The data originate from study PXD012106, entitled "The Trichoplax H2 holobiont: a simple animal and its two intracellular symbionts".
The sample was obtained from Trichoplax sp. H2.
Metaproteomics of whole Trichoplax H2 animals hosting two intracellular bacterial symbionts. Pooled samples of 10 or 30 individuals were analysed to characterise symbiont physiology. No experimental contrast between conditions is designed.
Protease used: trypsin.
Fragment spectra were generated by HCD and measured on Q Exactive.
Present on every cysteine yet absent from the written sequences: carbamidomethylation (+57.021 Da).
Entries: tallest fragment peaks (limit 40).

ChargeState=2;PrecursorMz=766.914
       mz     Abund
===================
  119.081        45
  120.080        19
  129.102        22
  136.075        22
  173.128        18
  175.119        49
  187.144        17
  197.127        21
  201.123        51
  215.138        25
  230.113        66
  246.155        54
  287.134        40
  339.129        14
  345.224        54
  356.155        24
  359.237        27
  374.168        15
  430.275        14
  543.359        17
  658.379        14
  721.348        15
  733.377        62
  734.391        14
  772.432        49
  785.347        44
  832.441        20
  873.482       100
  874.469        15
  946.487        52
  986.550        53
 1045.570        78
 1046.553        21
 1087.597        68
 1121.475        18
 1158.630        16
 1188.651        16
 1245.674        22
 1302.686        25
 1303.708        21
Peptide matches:
1) LSSGTTLTNDIAIAR | very high
Mods: none; Molecular formula: C64H113N19O24; Calculated mass: 1531.8206 Da; Explained intensity: 46%; Cleavages seen: 13 of 14; Precursor neutral mass: 1531.813 Da; Residues the ladder does not order: L1-S2
Fragment matches:
| m/z | ion |
|---|---|
| 873.482 | y8 |
| 1087.597 | y10 |
| 246.155 | y2 |
| 986.550 | y9 |
| 201.123 | b2 |
| 175.119 | y1 |
| 772.432 | y7 |
| 359.237 | y3 |
| 215.138 | TL internal |
| 1245.674 | y12 |
| 197.127 | TL-H2O internal |
| 173.128 | a2 |
| 187.144 | TL-CO internal |
| 543.359 | y5 |
| 1188.651 | y11 |
| 430.275 | y4 |
| 658.379 | y6 |